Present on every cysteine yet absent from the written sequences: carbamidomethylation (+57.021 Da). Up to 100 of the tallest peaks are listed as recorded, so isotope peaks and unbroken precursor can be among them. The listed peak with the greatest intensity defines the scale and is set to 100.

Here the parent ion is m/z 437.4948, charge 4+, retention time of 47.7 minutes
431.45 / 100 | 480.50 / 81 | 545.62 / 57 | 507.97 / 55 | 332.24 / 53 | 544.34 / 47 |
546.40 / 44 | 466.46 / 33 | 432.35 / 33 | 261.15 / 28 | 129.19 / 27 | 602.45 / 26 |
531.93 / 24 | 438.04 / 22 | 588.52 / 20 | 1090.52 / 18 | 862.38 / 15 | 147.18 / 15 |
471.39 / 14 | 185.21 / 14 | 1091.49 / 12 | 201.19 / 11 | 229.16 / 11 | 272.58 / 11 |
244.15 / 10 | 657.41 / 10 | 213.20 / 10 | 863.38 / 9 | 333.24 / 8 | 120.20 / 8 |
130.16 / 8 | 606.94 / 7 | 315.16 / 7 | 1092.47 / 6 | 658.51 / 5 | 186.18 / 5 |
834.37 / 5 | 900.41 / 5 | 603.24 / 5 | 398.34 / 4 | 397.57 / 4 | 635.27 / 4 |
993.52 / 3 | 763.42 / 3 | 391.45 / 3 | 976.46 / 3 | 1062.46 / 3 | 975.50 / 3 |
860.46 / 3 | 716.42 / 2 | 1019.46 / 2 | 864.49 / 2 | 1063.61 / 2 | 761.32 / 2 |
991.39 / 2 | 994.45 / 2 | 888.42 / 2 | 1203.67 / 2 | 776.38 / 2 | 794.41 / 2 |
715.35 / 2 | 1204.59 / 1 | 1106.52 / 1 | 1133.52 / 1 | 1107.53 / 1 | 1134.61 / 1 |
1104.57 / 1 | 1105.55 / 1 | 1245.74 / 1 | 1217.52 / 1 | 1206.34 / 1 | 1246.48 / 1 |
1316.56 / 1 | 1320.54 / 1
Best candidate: VKDRESFPMILVANK
P(correct): 0.99
Could also be: none
Modified residues: none | Intensity explained: 58% | Taxon: Mus musculus | Neutral mass: 1745.950 Da | Order not shown by the fragments: V1-S6, L11-V12
Annotated peaks: y1 147.18; y2 261.15; y3 332.24; y5 544.34; y5 2+ 272.58; y6 657.41; b6 715.35; b7 862.38; b8 2+ 480.50; b9 1090.52; b9 2+ 545.62; b10 1203.67; b10 2+ 602.45; y1-H2O 129.19; y2-NH3 244.15; y4 or b7 2+ 431.45; b8-H2O 2+ or a4 471.39; immonium F 120.20; y6 isotope 658.51; b7 isotope 863.38; b9 isotope 1091.49; b10 isotope 1204.59

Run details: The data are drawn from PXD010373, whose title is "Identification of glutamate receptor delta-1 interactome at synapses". The sample is from Mus musculus. Experimental condition: strain: Swiss; material: brain synaptic membrane fraction; time: postnatal day 15; extract: immunoprecipitation, on-bead tryptic digest. The digesting enzyme was trypsin. Run on Orbitrap Fusion Lumos, fragmented with HCD. Fragment masses are of low resolution, good to about 0.5 m/z.